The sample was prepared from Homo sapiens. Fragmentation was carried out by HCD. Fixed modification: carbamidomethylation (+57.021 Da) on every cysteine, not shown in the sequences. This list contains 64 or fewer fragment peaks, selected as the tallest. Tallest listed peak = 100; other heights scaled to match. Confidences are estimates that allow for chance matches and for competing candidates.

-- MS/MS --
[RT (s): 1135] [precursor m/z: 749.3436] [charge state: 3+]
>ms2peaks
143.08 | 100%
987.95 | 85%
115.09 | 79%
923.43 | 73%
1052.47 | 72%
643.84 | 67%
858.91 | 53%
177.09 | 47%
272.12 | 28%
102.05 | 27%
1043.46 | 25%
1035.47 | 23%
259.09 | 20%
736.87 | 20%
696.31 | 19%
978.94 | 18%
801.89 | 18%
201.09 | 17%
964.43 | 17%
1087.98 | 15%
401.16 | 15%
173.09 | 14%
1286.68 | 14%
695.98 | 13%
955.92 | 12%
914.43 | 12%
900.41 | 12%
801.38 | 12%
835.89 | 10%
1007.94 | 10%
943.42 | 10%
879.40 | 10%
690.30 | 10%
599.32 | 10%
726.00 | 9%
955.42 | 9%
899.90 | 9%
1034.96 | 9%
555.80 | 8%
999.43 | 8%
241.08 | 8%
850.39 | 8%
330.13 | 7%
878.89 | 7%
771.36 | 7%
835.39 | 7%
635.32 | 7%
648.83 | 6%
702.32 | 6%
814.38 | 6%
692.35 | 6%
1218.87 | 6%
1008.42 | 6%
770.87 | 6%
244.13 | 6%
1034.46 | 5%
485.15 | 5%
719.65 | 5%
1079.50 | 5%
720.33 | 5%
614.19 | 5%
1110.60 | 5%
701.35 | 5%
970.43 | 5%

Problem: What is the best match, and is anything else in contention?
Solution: AAEEEDEADPKRQKTENGASA
Assignment confidence: secure

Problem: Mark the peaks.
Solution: 102.05 is E immonium, 115.09 is a2, 143.08 is b2, 173.09 is int. AE-CO, 177.09 is y2, 201.09 is int. AE, 241.08 is int. EE-H2O, 244.13 is a3, 259.09 is int. EE, 272.12 is b3, 330.13 is int. AEE, 401.16 is b4, 635.32 is y12-NH3^2+, 643.84 is y12^2+, 692.35 is y13-H2O^2+, 701.35 is y13^2+, 736.87 is y14^2+, 801.38 is y15^2+, 850.39 is y16-NH3^2+, 858.91 is y16^2+, 923.43 is y17^2+, 978.94 is y18-H2O^2+, 987.95 is y18^2+, 1035.47 is b19^2+, 1043.46 is y19-H2O^2+, 1052.47 is y19^2+, 1087.98 is y20^2+, 1286.68 is y12

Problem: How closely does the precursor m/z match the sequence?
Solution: theoretical_mz=749.3438; error=-0.2 ppm.

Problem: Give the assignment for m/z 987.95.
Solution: At m/z 987.95: y18^2+, corresponding to the last 18 residues (EEDEADPKRQKTENGASA), charge 2+.